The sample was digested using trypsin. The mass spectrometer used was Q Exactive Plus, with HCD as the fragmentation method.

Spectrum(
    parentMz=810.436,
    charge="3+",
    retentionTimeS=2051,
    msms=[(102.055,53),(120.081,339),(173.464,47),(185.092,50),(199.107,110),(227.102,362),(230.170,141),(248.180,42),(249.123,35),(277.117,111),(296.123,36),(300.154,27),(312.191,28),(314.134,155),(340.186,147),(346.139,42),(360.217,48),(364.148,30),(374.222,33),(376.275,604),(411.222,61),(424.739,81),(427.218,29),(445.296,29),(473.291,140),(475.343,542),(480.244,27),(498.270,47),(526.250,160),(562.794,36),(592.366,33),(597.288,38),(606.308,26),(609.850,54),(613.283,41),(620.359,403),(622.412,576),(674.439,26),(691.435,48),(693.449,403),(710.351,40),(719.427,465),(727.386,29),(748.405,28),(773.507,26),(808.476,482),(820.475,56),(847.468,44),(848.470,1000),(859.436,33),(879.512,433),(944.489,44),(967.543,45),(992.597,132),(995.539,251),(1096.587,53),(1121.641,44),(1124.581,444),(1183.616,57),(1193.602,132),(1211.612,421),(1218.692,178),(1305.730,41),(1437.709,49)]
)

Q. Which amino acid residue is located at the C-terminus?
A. K = lysine.

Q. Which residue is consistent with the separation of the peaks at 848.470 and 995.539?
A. Here the gap is 147.069, a match for phenylalanine (F) with its residue mass of 147.068.

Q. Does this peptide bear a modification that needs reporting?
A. Yes, it carries a TMT 6/10/11-plex tag on the N-terminus and a TMT 6/10/11-plex tag on K18.

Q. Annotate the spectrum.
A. 376.275 y1, 475.343 y2, 622.412 y3, 693.449 y4, 808.476 y5, 879.512 y6, 992.597 y7, 1121.641 y8, 1218.692 y9, 609.850 y9++, 1305.730 y10, 374.222 b2, 473.291 b3, 620.359 b4, 719.427 b5, 848.470 b6, 995.539 b7, 1124.581 b8, 1211.612 b9, 1437.709 b11, 1193.602 b9-H2O, 445.296 a3, 592.366 a4, 691.435 a5, 820.475 a6, 967.543 a7, 1096.587 a8, 1183.616 a9, 185.092 internal SP, 199.107 internal PE-CO, 227.102 internal PE, 249.123 internal EF-CO, 277.117 internal EF, 296.123 internal ESP-H2O, 300.154 internal LAD, 314.134 internal ESP, 340.186 internal PEL, 346.139 internal FES-H2O, 364.148 internal FES, 411.222 internal PELA, 427.218 internal SPEL, 526.250 internal PELAD, 597.288 internal PELADA, 102.055 imm(E), 120.081 imm(F), 230.170 intact tag

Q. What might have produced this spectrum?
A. [TMT6plex]-GSVFVEFESPELADAFVK[TMT6plex] (prob. 99%)

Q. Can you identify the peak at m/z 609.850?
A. The identity of the m/z 609.850 peak is y9++: the last 9 residues (PELADAFVK), charge 2+.

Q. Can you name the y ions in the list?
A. y1, y2, y3, y4, y5, y6, y7, y8, y9 and y10.